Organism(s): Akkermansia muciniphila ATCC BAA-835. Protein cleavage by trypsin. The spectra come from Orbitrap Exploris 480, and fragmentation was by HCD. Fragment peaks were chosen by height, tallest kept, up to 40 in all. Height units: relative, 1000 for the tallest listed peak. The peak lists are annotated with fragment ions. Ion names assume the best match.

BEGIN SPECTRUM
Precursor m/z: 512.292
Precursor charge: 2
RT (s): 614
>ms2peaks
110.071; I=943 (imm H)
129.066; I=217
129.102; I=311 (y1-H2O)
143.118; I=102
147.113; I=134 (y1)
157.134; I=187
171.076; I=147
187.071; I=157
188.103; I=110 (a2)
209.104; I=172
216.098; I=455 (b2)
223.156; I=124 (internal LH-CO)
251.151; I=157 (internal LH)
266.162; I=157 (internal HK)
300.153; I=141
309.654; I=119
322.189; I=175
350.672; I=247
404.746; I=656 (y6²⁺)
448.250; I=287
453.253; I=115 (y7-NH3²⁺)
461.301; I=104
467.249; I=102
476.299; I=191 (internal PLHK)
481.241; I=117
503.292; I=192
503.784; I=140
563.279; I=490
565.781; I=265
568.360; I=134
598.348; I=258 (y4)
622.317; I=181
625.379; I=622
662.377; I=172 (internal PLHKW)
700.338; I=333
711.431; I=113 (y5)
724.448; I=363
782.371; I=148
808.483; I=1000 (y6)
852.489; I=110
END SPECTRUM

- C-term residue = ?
  It is lysine (K).

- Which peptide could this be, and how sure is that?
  {"TNPLHKWK": "98%"}
Probable second peptide in the scan: IAHLTEHLSTNKHDVSSR/4 at m/z 512.02, with 322.189 = b3 | 448.250 = y4 | 563.279 = y5 | 700.338 = y6